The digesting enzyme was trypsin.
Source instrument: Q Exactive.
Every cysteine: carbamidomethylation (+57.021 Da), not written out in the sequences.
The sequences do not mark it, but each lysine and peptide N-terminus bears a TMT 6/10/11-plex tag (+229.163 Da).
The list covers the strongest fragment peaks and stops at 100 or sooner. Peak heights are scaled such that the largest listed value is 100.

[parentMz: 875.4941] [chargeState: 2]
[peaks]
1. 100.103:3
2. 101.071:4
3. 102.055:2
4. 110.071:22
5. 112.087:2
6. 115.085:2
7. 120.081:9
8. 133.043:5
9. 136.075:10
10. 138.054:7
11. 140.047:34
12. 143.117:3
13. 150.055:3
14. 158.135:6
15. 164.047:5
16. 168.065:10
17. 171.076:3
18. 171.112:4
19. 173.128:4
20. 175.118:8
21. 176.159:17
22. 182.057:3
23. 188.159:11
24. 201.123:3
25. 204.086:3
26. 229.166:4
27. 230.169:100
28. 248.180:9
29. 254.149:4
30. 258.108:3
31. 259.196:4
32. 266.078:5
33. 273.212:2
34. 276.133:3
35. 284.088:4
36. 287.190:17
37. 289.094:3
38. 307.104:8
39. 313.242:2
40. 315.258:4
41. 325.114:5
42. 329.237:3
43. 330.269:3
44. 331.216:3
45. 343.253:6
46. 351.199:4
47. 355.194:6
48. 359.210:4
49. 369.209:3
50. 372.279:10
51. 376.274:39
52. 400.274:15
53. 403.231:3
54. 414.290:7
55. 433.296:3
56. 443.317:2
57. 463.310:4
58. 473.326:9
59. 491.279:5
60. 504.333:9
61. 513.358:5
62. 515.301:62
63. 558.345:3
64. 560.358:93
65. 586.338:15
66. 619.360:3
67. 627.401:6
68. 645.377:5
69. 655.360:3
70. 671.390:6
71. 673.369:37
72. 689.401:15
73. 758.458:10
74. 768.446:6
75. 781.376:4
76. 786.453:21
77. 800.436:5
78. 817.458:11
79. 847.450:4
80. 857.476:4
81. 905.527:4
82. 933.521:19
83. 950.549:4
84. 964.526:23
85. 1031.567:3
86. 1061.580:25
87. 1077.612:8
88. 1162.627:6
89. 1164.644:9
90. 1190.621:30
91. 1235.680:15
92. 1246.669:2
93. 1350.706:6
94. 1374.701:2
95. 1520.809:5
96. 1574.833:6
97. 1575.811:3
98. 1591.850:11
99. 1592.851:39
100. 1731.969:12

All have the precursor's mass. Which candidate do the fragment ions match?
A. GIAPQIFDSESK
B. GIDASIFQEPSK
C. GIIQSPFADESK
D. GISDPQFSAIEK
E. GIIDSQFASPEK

Best fit: B
How many b and y ions match? 6 for A, 20 for B, 7 for C, 5 for D and 8 for E.

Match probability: 99%
Fragment assignments: [(101.071, "imm(Q)"), (102.055, "imm(E)"), (120.081, "imm(F)"), (173.128, "internal SI-CO"), (201.123, "internal SI"), (230.169, "cleaved tag"), (258.108, "internal QE"), (259.196, "a1"), (276.133, "internal FQ"), (287.190, "b1"), (372.279, "a2"), (376.274, "y1"), (400.274, "b2"), (463.310, "y2"), (515.301, "b3"), (558.345, "a4"), (560.358, "y3"), (586.338, "b4"), (645.377, "a5"), (655.360, "b5-H2O"), (671.390, "y4-H2O"), (673.369, "b5"), (689.401, "y4"), (758.458, "a6"), (768.446, "b6-H2O"), (786.453, "b6"), (800.436, "y5-NH3"), (817.458, "y5"), (905.527, "a7"), (933.521, "b7"), (964.526, "y6"), (1061.580, "b8"), (1077.612, "y7"), (1162.627, "a9"), (1164.644, "y8"), (1190.621, "b9"), (1235.680, "y9"), (1350.706, "y10"), (1374.701, "b11")]